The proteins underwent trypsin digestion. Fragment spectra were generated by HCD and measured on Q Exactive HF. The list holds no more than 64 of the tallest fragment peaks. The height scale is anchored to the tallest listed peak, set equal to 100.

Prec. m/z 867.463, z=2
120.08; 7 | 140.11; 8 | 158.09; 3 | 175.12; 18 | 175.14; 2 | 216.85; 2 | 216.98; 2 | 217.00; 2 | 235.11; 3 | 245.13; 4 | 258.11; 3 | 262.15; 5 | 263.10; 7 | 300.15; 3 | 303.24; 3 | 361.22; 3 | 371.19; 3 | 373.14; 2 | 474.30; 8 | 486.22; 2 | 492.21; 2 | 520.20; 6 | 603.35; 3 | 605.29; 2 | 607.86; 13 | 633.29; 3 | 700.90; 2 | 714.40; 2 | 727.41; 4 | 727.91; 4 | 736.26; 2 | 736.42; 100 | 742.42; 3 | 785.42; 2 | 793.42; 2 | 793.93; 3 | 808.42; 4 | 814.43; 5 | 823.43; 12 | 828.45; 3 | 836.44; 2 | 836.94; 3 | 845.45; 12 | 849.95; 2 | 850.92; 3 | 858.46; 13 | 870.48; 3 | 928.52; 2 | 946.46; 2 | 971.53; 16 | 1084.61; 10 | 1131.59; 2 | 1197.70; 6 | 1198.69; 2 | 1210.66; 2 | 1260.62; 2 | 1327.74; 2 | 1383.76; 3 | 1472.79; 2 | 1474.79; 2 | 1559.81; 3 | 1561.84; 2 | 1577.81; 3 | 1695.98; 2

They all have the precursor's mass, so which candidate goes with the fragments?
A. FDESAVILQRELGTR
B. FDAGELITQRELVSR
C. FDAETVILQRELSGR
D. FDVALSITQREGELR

Candidate B: FDAGELITQRELVSR. Matched b and y ion counts: 5 for A, 16 for B, 7 for C and 5 for D.

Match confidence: 0.99
Peaks accounted for: 120.08 -> imm(F) | 158.09 -> y1-NH3 | 175.12 -> y1 | 235.11 -> a2 | 245.13 -> y2-NH3 | 258.11 -> internal AGE | 262.15 -> y2 | 263.10 -> b2 | 300.15 -> internal GEL | 361.22 -> y3 | 371.19 -> internal AGEL | 474.30 -> y4 | 492.21 -> a5 | 520.20 -> b5 | 603.35 -> y5 | 605.29 -> a6 | 607.86 -> y10(2+) | 633.29 -> b6 | 700.90 -> y12(2+) | 727.41 -> y13-H2O(2+) | 727.91 -> y13-H2O(2+) 13C | 736.42 -> y13(2+) | 742.42 -> y6-NH3 | 785.42 -> y14-NH3(2+) | 793.93 -> y14(2+) | 858.46 -> p-H2O(2+) | 870.48 -> y7-NH3 | 971.53 -> y8-NH3 | 1084.61 -> y9-NH3 | 1131.59 -> b10 | 1197.70 -> y10-NH3 | 1260.62 -> b11 | 1383.76 -> y12-NH3 | 1472.79 -> b13 | 1559.81 -> b14